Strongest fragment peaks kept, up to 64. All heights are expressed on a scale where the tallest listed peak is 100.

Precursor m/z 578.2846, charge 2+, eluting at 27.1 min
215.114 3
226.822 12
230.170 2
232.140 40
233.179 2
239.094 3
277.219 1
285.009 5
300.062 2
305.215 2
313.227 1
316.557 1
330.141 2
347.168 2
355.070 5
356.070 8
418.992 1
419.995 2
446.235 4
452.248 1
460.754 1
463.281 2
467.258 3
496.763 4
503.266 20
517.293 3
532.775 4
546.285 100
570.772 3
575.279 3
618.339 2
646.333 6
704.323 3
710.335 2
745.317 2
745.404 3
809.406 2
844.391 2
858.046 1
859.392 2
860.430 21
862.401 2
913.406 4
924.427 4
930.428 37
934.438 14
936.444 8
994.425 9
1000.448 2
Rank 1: [TMTpro]-M[Oxidation]EEVDGR - 99%
Formula: C40[13C]7H79N11[15N]2O18S; Precursor mass error: -1.4 ppm; Bond coverage: 5 of 6; Observed mass: 1154.555 Da; Order taken from the database: G6-R7
Fragment assignments:
215.114 3 y2-NH3
226.822 12 unassigned
230.170 2 unassigned
232.140 40 y2
233.179 2 unassigned
239.094 3 unassigned
277.219 1 unassigned
285.009 5 unassigned
300.062 2 unassigned
305.215 2 whole tag
313.227 1 unassigned
316.557 1 unassigned
330.141 2 y3-NH3
347.168 2 y3
355.070 5 unassigned
356.070 8 unassigned
418.992 1 unassigned
419.995 2 unassigned
446.235 4 y4
452.248 1 b1
460.754 1 unassigned
463.281 2 unassigned
467.258 3 unassigned
496.763 4 unassigned
503.266 20 unassigned
517.293 3 b2-CH4SO
532.775 4 unassigned
546.285 100 prec-CH4SO 2+
570.772 3 unassigned
575.279 3 y5
618.339 2 unassigned
646.333 6 b3-CH4SO
704.323 3 y6
710.335 2 b3
745.317 2 unassigned
745.404 3 b4-CH4SO
809.406 2 b4
844.391 2 unassigned
858.046 1 unassigned
859.392 2 unassigned
860.430 21 b5-CH4SO
862.401 2 unassigned
913.406 4 unassigned
924.427 4 b5
930.428 37 unassigned
934.438 14 unassigned
936.444 8 unassigned
994.425 9 unassigned
1000.448 2 unassigned

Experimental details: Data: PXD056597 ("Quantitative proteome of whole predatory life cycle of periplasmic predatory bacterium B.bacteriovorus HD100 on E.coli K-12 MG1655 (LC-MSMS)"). Material from Bdellovibrio bacteriovorus HD100 was analysed. Conditions of this sample: strain: HD100 and K-12 MG1655; material: cell pellet; genotype: wild type; medium: Ca/HEPES buffer. Proteins were cut into peptides with trypsin. Analysis was carried out on Orbitrap Fusion Lumos.